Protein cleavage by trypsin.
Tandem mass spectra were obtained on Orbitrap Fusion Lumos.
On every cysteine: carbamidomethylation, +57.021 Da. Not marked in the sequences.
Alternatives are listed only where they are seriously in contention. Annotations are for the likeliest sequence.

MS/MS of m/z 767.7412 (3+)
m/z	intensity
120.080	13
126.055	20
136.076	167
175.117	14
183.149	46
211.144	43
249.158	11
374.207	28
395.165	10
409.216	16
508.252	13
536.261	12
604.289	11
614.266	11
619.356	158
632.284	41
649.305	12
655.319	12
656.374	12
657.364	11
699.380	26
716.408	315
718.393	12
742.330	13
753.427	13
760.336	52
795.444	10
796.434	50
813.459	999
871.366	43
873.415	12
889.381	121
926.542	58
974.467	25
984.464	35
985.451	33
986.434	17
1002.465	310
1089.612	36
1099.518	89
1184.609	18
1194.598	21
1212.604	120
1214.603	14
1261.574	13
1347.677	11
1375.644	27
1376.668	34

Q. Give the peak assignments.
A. 120.080 -> F immonium, 136.076 -> Y immonium, 175.117 -> y1, 183.149 -> internal LP-CO, 211.144 -> internal LP, 374.207 -> internal PLY, 395.165 -> internal HQE, 409.216 -> y3, 508.252 -> internal HQEL, 604.289 -> a5, 614.266 -> b5-H2O, 619.356 -> y5, 632.284 -> b5, 699.380 -> y6-NH3, 716.408 -> y6, 742.330 -> b6-H2O, 760.336 -> b6, 795.444 -> y7-H2O, 796.434 -> y7-NH3, 813.459 -> y7, 871.366 -> b7-H2O, 889.381 -> b7, 926.542 -> y8, 974.467 -> a8, 984.464 -> b8-H2O, 985.451 -> b8-NH3, 1002.465 -> b8, 1089.612 -> y9, 1099.518 -> b9, 1184.609 -> a10, 1194.598 -> b10-H2O, 1212.604 -> b10, 1347.677 -> a11, 1375.644 -> b11

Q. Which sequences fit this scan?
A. EAFFHQELPLYIPPPIFSR
Chance of being right: 0.99

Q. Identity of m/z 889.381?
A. m/z: 889.381 | Ion: b7 | Description: the first 7 residues (EAFFHQE), charge 1+

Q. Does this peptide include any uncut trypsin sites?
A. No site was missed.

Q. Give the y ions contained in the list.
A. y1, y3, y5, y6, y7, y8 and y9.

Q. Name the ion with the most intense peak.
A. m/z 813.459 is assigned as y7, that is, the last 7 residues (PPPIFSR), charge 1+.